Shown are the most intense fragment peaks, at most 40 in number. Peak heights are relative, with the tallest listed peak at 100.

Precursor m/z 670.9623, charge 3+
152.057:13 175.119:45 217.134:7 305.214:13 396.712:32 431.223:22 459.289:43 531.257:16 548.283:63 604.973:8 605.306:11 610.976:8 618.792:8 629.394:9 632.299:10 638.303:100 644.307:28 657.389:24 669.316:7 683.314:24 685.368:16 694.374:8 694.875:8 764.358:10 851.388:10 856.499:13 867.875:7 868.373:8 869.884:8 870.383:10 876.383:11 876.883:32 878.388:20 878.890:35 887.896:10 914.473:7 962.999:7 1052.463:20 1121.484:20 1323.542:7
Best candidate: [TMTpro]-ERSDS[Phospho]GGSSSEPFER
P(correct): 98%
Close rivals: nothing close
Chemical formula: C72[13C]7H125N22[15N]2O35P | Matched intensity: 51% | Bonds covered: 6 of 14 | Protein match: Protein PRRC2A (Prrc2a, Q7TSC1) | Order not fixed by the main ion series: E1-D4, G6-S8, S10-E11, P12-E14
Peak identities: 175.119: y1 | 305.214: cleaved tag | 396.712: b4++ | 431.223: b5-H3PO4++ | 531.257: y4-NH3 | 548.283: y4 | 618.792: b10-H3PO4++ | 638.303: parent-H3PO4+++ | 683.314: b11-H3PO4++ | 764.358: y6 | 851.388: y7 | 1052.463: y10 | 1121.484: y11-H3PO4 | 1323.542: y13-H3PO4

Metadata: This sample is of Mus musculus origin. Sample conditions: material: pancreas tissue; extract: phosphopeptide enrichment (Fe-NTA). Proteins were cut into peptides with trypsin. The instrument was Orbitrap Fusion Lumos, and the fragmentation method was HCD.